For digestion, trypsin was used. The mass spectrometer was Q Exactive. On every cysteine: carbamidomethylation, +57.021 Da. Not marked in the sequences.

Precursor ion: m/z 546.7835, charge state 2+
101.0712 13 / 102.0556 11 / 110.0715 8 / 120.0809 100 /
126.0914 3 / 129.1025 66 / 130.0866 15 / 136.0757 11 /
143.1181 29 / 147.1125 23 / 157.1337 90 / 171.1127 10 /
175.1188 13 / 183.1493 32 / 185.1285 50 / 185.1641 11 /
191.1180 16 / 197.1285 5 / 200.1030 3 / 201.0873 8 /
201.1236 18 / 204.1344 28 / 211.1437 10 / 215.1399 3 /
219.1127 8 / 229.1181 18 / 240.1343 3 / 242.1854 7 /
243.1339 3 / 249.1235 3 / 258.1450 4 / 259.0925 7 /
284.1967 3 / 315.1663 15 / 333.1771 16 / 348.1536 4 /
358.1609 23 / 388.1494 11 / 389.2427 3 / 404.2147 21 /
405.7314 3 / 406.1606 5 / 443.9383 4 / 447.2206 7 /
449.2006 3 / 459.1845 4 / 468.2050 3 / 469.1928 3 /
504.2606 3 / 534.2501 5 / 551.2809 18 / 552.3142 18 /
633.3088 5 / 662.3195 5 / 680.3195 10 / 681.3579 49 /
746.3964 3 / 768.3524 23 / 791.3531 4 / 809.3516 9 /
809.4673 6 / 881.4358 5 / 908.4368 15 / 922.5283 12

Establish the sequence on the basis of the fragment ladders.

The 2+ precursor ion, m/z 546.7835, has neutral mass 1091.552 Da.

The y ladder begins at 19.018 (water plus a proton) and is read from the C-terminus:
y1 147.1125: +128.0947 = K
y2 204.1344: +57.0219 = G
y3 333.1771: +129.0427 = E
y4 404.2147: +71.0376 = A
y5 551.2809: +147.0662 = F
y6 680.3195: +129.0386 = E
y8 908.4368: +228.1173 = a gap that may be D + L/I, or E + V (this step gives no order)
Subtracting the last y ion from MH+: 184.12 = a gap that may be A + L/I (this step gives no order)

b series, read from the N-terminus, starting from a proton (1.007):
b2 185.1285: +184.1212 = a gap that may be A + L/I (this step gives no order)
b3 284.1967: +99.0682 = V

From b 284.1967, y 680.3195 and the neutral mass: 129.05 = E

Result: [gap 184.1212]VEEFAEGK, incomplete where a mass is shown.

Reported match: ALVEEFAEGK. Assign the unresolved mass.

184.1212 Da is AL, whose residues add up to 184.121.
Total: 1091.550 Da calculated, 1091.552 Da from the precursor.

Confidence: secure, 99%
Assignments:
147.1125  y1
204.1344  y2
333.1771  y3
404.2147  y4
551.2809  y5
680.3195  y6
908.4368  y8
185.1285  b2
284.1967  b3
129.1025  y1-18
130.0866  y1-17
315.1663  y3-18
534.2501  y5-17
662.3195  y6-18
791.3531  y7-18
157.1337  a2
191.1180  int(FA-28)
201.0873  int(AE)
201.1236  int(VE-28)
219.1127  int(FA)
229.1181  int(VE)
259.0925  int(EE)
348.1536  int(EFA)
358.1609  int(VEE)
388.1494  int(EEF-18)
406.1606  int(EEF)
102.0556  immonium E
120.0809  immonium F